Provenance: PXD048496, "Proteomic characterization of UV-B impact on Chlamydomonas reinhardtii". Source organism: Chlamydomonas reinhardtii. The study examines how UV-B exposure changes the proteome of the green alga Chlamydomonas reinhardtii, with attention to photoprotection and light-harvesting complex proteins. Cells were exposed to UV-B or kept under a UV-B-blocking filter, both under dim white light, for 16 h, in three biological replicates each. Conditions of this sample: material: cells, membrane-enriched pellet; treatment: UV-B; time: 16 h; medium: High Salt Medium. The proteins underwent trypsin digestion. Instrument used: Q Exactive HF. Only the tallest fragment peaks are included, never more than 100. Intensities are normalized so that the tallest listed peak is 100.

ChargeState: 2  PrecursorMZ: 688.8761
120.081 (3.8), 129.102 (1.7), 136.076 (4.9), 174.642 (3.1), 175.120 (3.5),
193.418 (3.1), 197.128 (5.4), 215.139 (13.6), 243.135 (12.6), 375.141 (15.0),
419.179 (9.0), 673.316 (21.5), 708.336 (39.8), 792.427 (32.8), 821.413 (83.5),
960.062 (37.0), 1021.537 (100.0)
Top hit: ELITVLTDMVSR [fairly confident, 90%]
Elemental formula: C59H105N15O20S
Mass error: -0.3 ppm
Explained intensity: 65%
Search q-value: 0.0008
From protein: Tryptophan--tRNA ligase, cytoplasmic (CHLRE_12g522350v5, A8J5U1)
Position in protein: 367-378
Protein's organism: Chlamydomonas reinhardtii
Precursor neutral mass: 1375.738 Da
Annotation: 175.12: y1+, 215.14: a2+, 243.14: b2+, 708.34: y6+, 821.41: y7+, 1021.54: y9+